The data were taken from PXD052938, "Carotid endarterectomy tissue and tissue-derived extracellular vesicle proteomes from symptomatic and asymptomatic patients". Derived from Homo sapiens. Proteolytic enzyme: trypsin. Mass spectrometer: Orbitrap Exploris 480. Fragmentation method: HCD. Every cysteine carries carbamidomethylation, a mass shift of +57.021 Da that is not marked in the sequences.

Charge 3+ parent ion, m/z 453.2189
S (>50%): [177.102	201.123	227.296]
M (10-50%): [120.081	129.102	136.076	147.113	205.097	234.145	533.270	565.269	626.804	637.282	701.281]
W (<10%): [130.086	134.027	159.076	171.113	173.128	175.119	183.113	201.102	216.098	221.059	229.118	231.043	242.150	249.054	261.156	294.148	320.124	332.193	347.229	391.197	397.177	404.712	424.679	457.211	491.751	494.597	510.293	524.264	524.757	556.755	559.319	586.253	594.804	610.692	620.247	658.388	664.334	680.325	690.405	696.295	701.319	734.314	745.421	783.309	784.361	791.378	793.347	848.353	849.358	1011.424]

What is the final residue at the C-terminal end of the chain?
That is lysine (K).

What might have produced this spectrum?
DIM[+15.9949]RDSNYISK
P(correct): 99%

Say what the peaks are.
a2 at 201.123, y9^2+ at 565.269, imm. Y at 136.076, y2 at 234.145, y1-18 at 129.102, y1 at 147.113, y9-64^2+ at 533.270, y3 at 347.229, y1-17 at 130.086, b2 at 229.118, y8^2+ at 491.751, b8 at 1011.424, b7^2+ at 424.679, b6 at 734.314, int NYI at 391.197, y9-17^2+ at 556.755, b7 at 848.353, b7-64 at 784.361, y4 at 510.293
Probable co-eluting peptide: GFDEYM[+15.9949]K/2 at m/z 453.19, with b2 at 205.097, y2 at 294.148, b3 at 320.124, y3 at 457.211, y4 at 586.253, y5 at 701.281